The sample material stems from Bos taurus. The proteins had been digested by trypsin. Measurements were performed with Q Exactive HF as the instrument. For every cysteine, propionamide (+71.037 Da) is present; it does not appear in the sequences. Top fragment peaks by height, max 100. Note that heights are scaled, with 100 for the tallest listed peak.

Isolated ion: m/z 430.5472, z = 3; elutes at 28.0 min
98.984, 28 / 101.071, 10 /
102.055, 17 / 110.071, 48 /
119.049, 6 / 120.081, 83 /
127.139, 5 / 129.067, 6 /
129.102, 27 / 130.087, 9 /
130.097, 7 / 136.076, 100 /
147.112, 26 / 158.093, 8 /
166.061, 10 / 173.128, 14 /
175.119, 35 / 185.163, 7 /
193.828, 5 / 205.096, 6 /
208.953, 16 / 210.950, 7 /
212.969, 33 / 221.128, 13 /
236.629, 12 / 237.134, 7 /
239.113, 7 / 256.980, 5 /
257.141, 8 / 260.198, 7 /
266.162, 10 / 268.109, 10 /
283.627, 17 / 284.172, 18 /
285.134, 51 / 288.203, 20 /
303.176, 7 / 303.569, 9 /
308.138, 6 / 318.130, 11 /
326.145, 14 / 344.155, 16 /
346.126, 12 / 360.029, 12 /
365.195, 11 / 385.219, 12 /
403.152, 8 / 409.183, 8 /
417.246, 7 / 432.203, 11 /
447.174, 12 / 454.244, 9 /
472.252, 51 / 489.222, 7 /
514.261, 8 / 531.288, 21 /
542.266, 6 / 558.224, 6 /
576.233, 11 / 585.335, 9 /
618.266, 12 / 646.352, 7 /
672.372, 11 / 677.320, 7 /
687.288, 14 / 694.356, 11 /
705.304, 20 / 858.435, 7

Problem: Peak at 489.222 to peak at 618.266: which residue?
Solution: The interval measures 129.044 and matches glutamate (E), residue mass 129.043.

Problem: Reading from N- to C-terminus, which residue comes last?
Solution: K, lysine.

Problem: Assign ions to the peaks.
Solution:
mz,ion
147.112,y1
284.172,y2
385.219,y3
472.252,y4
236.629,y4(2+)
585.335,y5
672.372,y6
858.435,y8
285.134,b2
432.203,b3
489.222,b4
618.266,b5
705.304,b6
129.102,y1-H2O
130.087,y1-NH3
266.162,y2-H2O
454.244,y4-H2O
687.288,b6-H2O
257.141,a2
308.138,int STH-H2O
326.145,int STH
102.055,Imm-E
110.071,Imm-H
120.081,Imm-F
237.134,y4(2+) 13C

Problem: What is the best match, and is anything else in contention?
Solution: FHFGESLSTHK - 99%